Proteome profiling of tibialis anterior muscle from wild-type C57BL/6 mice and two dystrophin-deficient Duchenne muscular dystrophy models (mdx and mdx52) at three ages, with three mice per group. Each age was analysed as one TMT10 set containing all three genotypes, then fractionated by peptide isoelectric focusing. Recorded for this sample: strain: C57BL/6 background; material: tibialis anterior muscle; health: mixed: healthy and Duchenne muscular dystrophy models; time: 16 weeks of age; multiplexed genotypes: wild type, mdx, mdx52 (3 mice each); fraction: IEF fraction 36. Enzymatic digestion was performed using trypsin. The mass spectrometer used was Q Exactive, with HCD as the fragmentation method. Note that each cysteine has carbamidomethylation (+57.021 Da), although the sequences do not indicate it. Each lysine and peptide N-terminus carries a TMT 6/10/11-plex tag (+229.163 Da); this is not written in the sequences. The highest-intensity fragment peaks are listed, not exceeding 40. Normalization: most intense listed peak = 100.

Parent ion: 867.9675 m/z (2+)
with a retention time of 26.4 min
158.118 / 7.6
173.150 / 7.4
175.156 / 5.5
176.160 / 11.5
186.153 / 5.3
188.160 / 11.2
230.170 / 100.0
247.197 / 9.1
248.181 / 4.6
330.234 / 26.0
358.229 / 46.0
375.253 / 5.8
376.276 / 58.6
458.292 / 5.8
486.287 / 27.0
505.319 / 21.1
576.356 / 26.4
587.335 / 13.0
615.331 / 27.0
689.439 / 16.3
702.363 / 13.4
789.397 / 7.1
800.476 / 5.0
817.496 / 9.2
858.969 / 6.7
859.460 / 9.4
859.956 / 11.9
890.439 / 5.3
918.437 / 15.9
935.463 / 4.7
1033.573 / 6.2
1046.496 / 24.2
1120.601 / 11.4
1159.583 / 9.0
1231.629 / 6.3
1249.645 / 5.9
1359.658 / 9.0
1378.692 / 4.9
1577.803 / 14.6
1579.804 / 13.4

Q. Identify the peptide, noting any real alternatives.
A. QQESSEQLAEK
Confidence: 99%
Other possibilities: none

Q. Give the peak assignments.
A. 230.170 [tag ion], 330.234 [a1], 358.229 [b1], 376.276 [y1], 458.292 [a2], 486.287 [b2], 505.319 [y2], 576.356 [y3], 587.335 [a3], 615.331 [b3], 689.439 [y4], 702.363 [b4], 789.397 [b5], 800.476 [y5-NH3], 817.496 [y5], 858.969 [prec-H2O^2], 859.460 [prec-NH3^2], 859.956 [prec-NH3^2 M+1], 890.439 [a6], 918.437 [b6], 1033.573 [y7], 1046.496 [b7], 1120.601 [y8], 1159.583 [b8], 1231.629 [y9-H2O], 1249.645 [y9], 1359.658 [b10]